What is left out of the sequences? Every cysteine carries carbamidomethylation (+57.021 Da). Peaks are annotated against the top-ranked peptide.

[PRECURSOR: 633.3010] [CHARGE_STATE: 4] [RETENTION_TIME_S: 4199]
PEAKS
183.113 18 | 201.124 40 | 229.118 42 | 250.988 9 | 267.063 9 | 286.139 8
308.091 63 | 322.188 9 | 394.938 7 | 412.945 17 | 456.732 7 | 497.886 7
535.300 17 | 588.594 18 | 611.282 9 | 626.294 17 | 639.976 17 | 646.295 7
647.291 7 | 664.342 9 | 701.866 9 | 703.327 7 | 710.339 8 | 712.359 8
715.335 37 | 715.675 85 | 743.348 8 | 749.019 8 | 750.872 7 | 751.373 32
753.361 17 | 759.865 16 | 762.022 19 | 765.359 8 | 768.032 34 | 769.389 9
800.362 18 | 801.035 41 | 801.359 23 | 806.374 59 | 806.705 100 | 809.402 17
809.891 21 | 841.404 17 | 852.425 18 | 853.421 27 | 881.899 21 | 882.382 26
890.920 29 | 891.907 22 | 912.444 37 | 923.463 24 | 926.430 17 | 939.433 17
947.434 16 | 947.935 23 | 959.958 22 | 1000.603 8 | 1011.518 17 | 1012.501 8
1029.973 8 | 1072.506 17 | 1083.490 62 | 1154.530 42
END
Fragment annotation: 806.705 -> y21^3 isotope, 715.675 -> y18^3 isotope, 1083.490 -> y9, 806.374 -> y21^3, 229.118 -> b2, 1154.530 -> y10, 201.124 -> a2, 715.335 -> y18^3, 768.032 -> y20^3, 751.373 -> y6, 890.920 -> y15^2, 923.463 -> y8, 881.899 -> b16-NH3^2, 852.425 -> y7, 626.294 -> internal PEHYV, 639.976 -> y16^3, 535.300 -> y4, 809.402 -> y14^2, 1072.506 -> y18^2, 759.865 -> y13^2, 322.188 -> y2, 664.342 -> y5, 286.139 -> b3, 749.019 -> y19^3, 703.327 -> y12^2, 646.295 -> y11^2
Ranking:
- LDGTPEHYVINHACATSENVFR	99%
PTMs: only the fixed ones
Precursor mass error: +1.7 ppm
Share of listed intensity explained: 55%
Neutral mass: 2529.175 Da
Order not shown by the fragments: P5-E6, N19-V20, F21-R22

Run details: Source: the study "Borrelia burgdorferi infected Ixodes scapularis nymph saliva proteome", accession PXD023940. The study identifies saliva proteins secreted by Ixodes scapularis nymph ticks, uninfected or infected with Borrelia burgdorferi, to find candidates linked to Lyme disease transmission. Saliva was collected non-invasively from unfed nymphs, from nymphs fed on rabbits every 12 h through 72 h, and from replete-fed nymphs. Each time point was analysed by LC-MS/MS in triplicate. Experimental condition: organism: Ixodes scapularis; material: saliva. The enzyme used for digestion was trypsin. Measurements were performed with Q Exactive as the instrument.